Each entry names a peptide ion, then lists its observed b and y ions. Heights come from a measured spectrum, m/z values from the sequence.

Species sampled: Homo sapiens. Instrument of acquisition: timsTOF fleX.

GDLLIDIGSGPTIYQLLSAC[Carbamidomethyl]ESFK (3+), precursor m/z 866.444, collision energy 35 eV
(741.324 33) = y6
(780.392 38) = y13++
(828.919 37) = y14++
(884.472 42) = b9
(900.945 25) = y16++
(929.456 34) = y17++
(941.440 100) = y8
(941.494 28) = b10
(985.998 44) = y18++
(1043.512 44) = y19++
(1054.524 53) = y9
(1100.054 18) = y20++
(1139.594 32) = b12
(1182.582 24) = y10

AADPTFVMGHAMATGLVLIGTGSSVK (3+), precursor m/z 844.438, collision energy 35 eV
(833.386 24) = b8
(849.964 58) = y18++
(861.504 44) = y9
(892.447 100) = b18++
(915.484 54) = y19++
(948.989 12) = b19++
(960.572 42) = y10
(965.018 26) = y20++
(1073.656 35) = y11
(1089.077 13) = y22++

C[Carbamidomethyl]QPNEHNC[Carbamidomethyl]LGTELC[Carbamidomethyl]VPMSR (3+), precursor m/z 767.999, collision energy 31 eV
(857.343 92) = b14++
(862.427 68) = y7
(906.877 63) = b15++
(955.403 38) = b16++
(991.470 96) = y8
(1007.451 100) = y17++
(1020.923 71) = b17++
(1040.367 34) = b8
(1092.518 78) = y9
(1149.539 14) = y10

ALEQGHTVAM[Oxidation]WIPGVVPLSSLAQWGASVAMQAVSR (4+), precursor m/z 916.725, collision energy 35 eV
(677.335 69) = b12++
(861.461 56) = y8
(948.493 71) = y9
(980.009 61) = y19++
(1029.544 64) = y20++
(1054.499 100) = b10
(1076.552 31) = y11
(1107.589 33) = y22++
(1156.115 42) = y23++

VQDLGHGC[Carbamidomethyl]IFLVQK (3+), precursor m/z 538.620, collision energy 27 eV
(693.864 59) = y12++
(907.507 87) = y7
(964.528 100) = y8
(980.462 91) = b9
(1101.587 56) = y9

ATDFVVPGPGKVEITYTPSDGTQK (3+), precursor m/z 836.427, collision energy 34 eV
(670.322 7) = y12++
(705.885 5) = b14++
(833.400 14) = y8
(888.464 47) = b17++
(889.452 34) = y17++
(937.978 100) = y18++
(980.507 38) = b19++
(987.513 27) = y19++
(996.463 53) = y9
(1037.047 28) = y20++
(1066.531 32) = b21++
(1069.568 15) = b11
(1097.511 12) = y10
(1110.581 39) = y21++
(1168.636 24) = b12

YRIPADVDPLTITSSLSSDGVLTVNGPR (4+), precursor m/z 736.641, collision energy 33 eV
(557.796 44) = y11++
(756.436 26) = y7
(771.912 91) = b14++
(815.428 95) = b15++
(855.505 26) = y8
(902.476 98) = y18++
(912.526 100) = y9
(930.468 70) = b8
(959.002 67) = b18++
(1007.544 46) = y20++
(1027.553 65) = y10
(1045.026 98) = b20++
(1114.585 46) = y11
(1114.592 42) = y22++
(1140.605 84) = b10
(1201.626 84) = b23++

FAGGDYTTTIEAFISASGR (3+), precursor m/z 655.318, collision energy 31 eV
(937.474 60) = y9
(1027.473 80) = b10
(1050.558 22) = y10
(1151.605 22) = y11
(1156.516 100) = b11

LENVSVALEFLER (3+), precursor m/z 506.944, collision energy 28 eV
(806.441 27) = y6
(826.467 27) = b8
(877.478 52) = y7
(976.546 100) = y8
(1063.578 23) = y9

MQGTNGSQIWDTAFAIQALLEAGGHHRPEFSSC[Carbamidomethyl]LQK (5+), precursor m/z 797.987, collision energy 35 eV
(869.419 100) = y7
(917.415 96) = b9
(920.431 94) = y16++
(976.973 100) = y17++
(1033.516 70) = y18++
(1069.034 58) = y19++
(1095.514 24) = y9
(1103.494 64) = b10
(1189.605 68) = y21++
(1384.700 88) = y25++

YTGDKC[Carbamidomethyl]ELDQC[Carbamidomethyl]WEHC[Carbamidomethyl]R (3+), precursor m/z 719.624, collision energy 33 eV
(601.251 34) = y4
(787.330 6) = y5
(946.877 39) = y14++
(947.361 74) = y6
(967.419 19) = b8
(997.401 100) = y15++
(1082.446 18) = b9

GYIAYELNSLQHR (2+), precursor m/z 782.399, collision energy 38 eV
(867.480 28) = y7
(996.522 100) = y8
(1011.478 7) = b9
(1159.585 63) = y9
(1230.623 14) = y10

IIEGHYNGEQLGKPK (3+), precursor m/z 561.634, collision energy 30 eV
(728.863 96) = y13++
(856.489 48) = y8
(884.426 23) = b8
(970.532 100) = y9
(1013.469 55) = b9
(1133.595 55) = y10
(1327.675 52) = y12

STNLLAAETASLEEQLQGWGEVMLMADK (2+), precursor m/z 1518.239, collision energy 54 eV
(901.463 49) = b9
(936.453 14) = y8
(972.500 100) = b10
(993.474 61) = y9
(1059.532 56) = b11
(1236.575 50) = y11
(1364.634 43) = y12